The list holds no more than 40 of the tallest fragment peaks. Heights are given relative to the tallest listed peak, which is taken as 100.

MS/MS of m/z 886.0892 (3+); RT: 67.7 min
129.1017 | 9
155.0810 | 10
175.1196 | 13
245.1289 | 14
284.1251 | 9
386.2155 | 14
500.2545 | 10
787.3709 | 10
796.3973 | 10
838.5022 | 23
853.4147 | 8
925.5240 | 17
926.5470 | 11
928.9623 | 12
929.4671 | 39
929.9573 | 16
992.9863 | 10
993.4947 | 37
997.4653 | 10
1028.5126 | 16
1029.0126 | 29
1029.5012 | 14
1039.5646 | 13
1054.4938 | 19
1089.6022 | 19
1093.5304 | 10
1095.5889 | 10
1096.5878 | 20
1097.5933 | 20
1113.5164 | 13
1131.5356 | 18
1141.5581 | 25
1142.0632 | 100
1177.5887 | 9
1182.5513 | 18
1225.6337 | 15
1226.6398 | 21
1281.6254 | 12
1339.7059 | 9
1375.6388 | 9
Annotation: 175.1196: y1 +R; 386.2155: y4 +GPG; 796.3973: y8; 853.4147: y9 +G; 997.4653: y11 +GS; 1054.4938: y12 +G; 1182.5513: y13 +Q; 1281.6254: y14 +V; 787.3709: b8; 1131.5356: b11 +WSA; 1375.6388: b13 +PF; 1113.5164: b11-H2O; 284.1251: EGP internal
Proposed sequence: TTAYHAAAWSAPFVQGGSGPPSEGPGR (90%)
Elemental formula: C118H170N34O37; Theoretical neutral mass: 2655.2466 Da; Mass error: -0.3 ppm; Matched intensity: 23%; Cleavages seen: 10 of 26; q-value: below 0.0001; Observed mass: 2655.246 Da

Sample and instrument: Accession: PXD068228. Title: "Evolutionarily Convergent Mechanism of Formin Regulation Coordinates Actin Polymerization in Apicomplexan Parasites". The origin of the sample is Toxoplasma gondii ME49. The peptides result from digestion with trypsin. Instrument: Orbitrap Eclipse.